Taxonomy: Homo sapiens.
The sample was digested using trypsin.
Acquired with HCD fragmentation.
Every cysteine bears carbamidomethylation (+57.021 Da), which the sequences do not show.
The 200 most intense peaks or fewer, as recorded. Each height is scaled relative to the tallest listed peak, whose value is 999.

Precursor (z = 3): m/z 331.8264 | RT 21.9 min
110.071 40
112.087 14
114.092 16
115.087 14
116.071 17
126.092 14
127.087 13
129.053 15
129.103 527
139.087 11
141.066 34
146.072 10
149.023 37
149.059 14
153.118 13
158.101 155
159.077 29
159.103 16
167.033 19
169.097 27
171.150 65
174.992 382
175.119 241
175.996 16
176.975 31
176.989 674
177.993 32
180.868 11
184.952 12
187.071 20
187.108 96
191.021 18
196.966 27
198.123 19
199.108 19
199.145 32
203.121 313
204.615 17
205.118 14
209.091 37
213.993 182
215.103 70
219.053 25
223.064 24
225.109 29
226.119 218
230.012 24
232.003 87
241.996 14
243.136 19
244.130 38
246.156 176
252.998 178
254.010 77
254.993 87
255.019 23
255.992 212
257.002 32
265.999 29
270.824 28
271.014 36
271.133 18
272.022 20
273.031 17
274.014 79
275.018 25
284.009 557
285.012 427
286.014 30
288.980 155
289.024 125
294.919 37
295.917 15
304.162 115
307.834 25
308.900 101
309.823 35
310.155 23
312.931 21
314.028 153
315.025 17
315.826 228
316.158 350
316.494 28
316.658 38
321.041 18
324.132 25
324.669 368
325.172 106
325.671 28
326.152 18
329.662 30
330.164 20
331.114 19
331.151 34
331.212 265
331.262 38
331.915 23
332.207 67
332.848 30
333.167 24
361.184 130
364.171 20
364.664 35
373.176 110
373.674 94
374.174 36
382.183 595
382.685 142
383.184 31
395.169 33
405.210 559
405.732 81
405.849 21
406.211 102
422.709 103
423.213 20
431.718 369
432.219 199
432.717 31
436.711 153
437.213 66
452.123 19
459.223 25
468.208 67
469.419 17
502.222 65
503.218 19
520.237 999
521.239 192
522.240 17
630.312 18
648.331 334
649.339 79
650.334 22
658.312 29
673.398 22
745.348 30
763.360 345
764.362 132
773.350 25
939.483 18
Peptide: MVDKDTER
Reliability: 99%
Modifications: none | Molecular formula: C39H68N12O16S | Theoretical neutral mass: 992.4597 Da | Precursor error: -2.3 ppm | Measured neutral mass: 992.457 Da | Residues the ladder does not order: none
Marked peaks:
m/z 112.087: imm. R-NH3
m/z 175.119: y(1)
m/z 187.108: int(VD-CO)
m/z 203.121: a(2)
m/z 215.103: int(VD)
m/z 244.130: int(DK)
m/z 304.162: y(2)
m/z 316.158: y(5)-NH3^2
m/z 316.658: y(5)-NH3^2+i
m/z 324.669: y(5)^2
m/z 325.172: y(5)^2+i
m/z 325.671: y(5)^2+2i
m/z 326.152: precursor-NH3^3
m/z 373.176: y(6)-H2O^2
m/z 373.674: y(6)-H2O^2+i
m/z 374.174: y(6)-H2O^2+2i
m/z 382.183: y(6)^2
m/z 382.685: y(6)^2+i
m/z 383.184: y(6)^2+2i
m/z 405.210: y(3)
m/z 406.211: y(3)+i
m/z 422.709: y(7)-H2O^2
m/z 423.213: y(7)-H2O^2+i
m/z 431.718: y(7)^2
m/z 432.219: y(7)^2+i
m/z 432.717: y(7)^2+2i
m/z 502.222: y(4)-H2O
m/z 520.237: y(4)
m/z 521.239: y(4)+i
m/z 522.240: y(4)+2i
m/z 648.331: y(5)
m/z 649.339: y(5)+i
m/z 745.348: y(6)-H2O
m/z 763.360: y(6)
m/z 764.362: y(6)+i